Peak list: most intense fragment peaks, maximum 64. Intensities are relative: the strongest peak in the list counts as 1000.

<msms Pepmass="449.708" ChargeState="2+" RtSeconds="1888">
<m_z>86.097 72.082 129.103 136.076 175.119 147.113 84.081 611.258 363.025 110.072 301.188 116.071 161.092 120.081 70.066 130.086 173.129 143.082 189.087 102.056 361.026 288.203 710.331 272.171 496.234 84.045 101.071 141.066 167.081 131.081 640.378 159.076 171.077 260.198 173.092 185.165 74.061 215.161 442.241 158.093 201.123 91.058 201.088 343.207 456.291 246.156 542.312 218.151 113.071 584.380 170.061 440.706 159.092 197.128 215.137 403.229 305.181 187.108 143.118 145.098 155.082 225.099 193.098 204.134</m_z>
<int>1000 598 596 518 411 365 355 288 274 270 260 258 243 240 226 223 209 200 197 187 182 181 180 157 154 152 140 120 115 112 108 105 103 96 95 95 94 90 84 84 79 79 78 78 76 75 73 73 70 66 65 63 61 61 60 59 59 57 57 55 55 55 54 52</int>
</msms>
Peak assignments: 175.119 = y1 +R | 496.234 = y3 +C[Propionamide]F | 611.258 = y4 +D | 710.331 = y5 +V | 189.087 = b2 +ST | 158.093 = y1-17 | 171.077 = b2-18 | 161.092 = a2 | 440.706 = prec-18^2+ | 72.082 = imm(V) | 74.061 = imm(T) | 120.081 = imm(F)
Likeliest peptide: STVDC[Propionamide]FR (favoured)

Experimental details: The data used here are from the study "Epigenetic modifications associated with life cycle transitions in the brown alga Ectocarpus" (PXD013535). The sample material stems from Ectocarpus siliculosus. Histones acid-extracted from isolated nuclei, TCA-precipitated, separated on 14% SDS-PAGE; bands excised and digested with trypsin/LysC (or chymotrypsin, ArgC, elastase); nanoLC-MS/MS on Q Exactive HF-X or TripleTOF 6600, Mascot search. Sample details: strain: Ec32; material: histones from isolated nuclei; extract: acid-extracted histones, SDS-PAGE gel band, protease digest. Digestion of the proteins employed trypsin. Peptides were fragmented with HCD and the spectra were recorded on Q Exactive HF-X.